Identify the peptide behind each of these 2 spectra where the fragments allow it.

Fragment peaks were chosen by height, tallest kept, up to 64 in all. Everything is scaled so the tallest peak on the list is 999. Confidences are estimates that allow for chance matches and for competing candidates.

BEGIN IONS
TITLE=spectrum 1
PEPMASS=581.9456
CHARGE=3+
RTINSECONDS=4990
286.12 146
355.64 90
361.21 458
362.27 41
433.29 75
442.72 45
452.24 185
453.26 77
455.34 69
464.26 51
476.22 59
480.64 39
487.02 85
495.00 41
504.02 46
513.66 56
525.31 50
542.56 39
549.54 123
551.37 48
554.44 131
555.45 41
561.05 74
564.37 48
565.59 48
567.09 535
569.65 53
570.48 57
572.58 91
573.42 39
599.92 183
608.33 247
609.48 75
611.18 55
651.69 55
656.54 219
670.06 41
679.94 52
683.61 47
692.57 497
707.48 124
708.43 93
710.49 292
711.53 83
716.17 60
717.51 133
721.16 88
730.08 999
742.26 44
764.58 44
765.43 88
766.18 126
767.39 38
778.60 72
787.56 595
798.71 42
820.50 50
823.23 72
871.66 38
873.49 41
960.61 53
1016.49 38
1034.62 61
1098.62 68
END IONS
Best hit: (cam)-LDFITHSYPHDWR
Estimated probability: 0.80
Other candidates: none
Fragment ions:
b2	286.12
y5^2	355.64
y2	361.21
y2 isotope	362.27
b3	433.29
y3	476.22
y11^3	487.02
y8^2	549.54
y9^2	599.92
y10^2	656.54
b11^2	692.57
y5	710.49
y5 isotope	711.53
y11-H2O^2	721.16
y11^2	730.08
y12^2	787.56
b7	871.66
y6	873.49
y7	960.61
b8	1034.62

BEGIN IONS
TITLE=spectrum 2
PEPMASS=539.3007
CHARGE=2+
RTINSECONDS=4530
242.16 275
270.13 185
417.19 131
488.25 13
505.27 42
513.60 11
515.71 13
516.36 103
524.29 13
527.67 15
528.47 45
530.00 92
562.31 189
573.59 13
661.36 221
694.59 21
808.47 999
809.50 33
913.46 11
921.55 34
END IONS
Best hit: (cam)-VLFVGGDSVK
Estimated probability: 0.80
Other candidates: none
Fragment ions:
a2	242.16
b2	270.13
b3	417.19
y5	505.27
b4	516.36
precursor-H2O^2	530.00
y6	562.31
y7	661.36
y8	808.47
y8 isotope	809.50
b9-H2O	913.46
y9	921.55

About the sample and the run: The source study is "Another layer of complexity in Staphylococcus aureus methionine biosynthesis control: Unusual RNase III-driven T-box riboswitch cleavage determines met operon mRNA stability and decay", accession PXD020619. The sample comes from Staphylococcus aureus subsp. aureus str. Newman. The sample: strain: Newman; material: cells; medium: chemically defined medium without methionine; treatment: methionine addition after methionine deprivation; dose: 10 mM methionine; time: 60 min after methionine addition; method: Orbitrap Elite, label-free. Cleavage enzyme: trypsin. Fragmentation: CID. Expect fragment mass errors of up to 0.5 m/z.